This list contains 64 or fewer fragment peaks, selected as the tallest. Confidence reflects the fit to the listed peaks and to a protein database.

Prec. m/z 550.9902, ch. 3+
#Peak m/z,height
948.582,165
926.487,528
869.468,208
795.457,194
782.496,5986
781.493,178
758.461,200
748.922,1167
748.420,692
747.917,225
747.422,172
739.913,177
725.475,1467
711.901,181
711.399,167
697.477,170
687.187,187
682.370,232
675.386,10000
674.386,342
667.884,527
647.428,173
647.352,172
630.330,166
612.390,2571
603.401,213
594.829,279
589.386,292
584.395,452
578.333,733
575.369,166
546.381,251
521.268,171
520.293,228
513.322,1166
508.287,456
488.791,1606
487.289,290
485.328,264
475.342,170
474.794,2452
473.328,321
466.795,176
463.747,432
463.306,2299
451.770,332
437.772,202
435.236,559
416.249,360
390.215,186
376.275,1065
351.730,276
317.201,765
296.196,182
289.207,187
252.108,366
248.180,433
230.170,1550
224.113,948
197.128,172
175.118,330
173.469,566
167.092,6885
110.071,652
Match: [+229.1629]-SPVVIGH[+57.0215]PDSK[+229.1629]
Certainty: 90%
Mods: a TMT 6/10/11-plex tag on the N-terminus, carbamidomethylation on H7 and a TMT 6/10/11-plex tag on K11
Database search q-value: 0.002
Source protein: NAD-specific glutamate dehydrogenase (CTHT_0027020, G0S6V6)
Position in protein: 237-247
Organism: Chaetomium thermophilum
Observed mass: 1649.949 Da
Order not fixed by the main ion series: P2-V3
Explained peaks:
110.071	imm(H)
197.128	internal PV
224.113	internal GH[+57.0215]-CO
230.170	whole tag
252.108	internal GH[+57.0215]
289.207	a1
296.196	internal PVV
317.201	b1
376.275	y1
435.236	y5 2+
463.306	y2
463.747	y6 2+
485.328	a3
488.791	b7 2+
513.322	b3
520.293	y7 2+
578.333	y3
584.395	a4
594.829	b9 2+
612.390	b4
667.884	y10 2+
675.386	y4
697.477	a5
725.475	b5
782.496	b6
869.468	y5
926.487	y6

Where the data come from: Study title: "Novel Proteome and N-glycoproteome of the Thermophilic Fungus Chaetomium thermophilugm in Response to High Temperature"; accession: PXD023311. Origin (species): Thermochaetoides thermophila. Sample details: strain: CGMCC 3.17990; material: mycelium; medium: CCM medium; time: 3 days growth; temperature: 30, 50 and 55 °C mixed in one TMT set; fraction: 6. Cleaved with trypsin. The fragmentation method was HCD, and the measurements were made on Q Exactive Plus.